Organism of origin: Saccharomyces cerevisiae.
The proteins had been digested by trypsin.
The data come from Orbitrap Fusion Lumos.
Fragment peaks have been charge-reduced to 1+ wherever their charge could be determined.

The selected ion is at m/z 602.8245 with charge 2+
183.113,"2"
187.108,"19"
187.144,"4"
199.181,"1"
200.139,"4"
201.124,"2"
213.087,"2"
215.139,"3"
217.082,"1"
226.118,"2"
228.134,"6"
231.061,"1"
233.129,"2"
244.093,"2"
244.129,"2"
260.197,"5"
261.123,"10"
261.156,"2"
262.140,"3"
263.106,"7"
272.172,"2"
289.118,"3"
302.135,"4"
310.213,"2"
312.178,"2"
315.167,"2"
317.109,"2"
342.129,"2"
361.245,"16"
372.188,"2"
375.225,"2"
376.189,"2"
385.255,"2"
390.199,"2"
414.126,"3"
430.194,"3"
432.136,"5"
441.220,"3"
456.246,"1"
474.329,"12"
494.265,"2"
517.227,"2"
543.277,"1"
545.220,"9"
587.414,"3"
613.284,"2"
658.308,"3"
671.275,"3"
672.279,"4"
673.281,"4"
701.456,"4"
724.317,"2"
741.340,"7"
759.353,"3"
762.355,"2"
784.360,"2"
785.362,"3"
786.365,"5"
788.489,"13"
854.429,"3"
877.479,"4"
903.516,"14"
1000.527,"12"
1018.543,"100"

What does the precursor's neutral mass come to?
The m/z less the proton mass (1.00728), all multiplied by 2, is 1203.634 Da.

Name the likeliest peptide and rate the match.
#1 SVDDSNILTLK (almost certain, 99%)

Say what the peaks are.
260.197: y2, 361.245: y3, 474.329: y4, 587.414: y5, 701.456: y6, 788.489: y7, 903.516: y8, 1018.543: y9, 187.108: b2, 302.135: b3, 1000.527: y9-H2O, 187.144: internal LT-CO, 200.139: internal NI-CO, 215.139: internal LT, 228.134: internal NI, 231.061: internal DD, 315.167: internal SNI, 317.109: internal DSN, 430.194: internal DSNI, 432.136: internal DDSN

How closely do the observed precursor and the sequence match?
The error is -0.2 ppm relative to the theoretical m/z of 602.8246.

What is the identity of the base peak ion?
m/z 1018.543: y9, the last 9 residues (DDSNILTLK), charge 1+.

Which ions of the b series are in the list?
b2 and b3.

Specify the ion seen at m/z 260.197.
Identity of m/z 260.197: y2 - the last 2 residues (LK), charge 1+.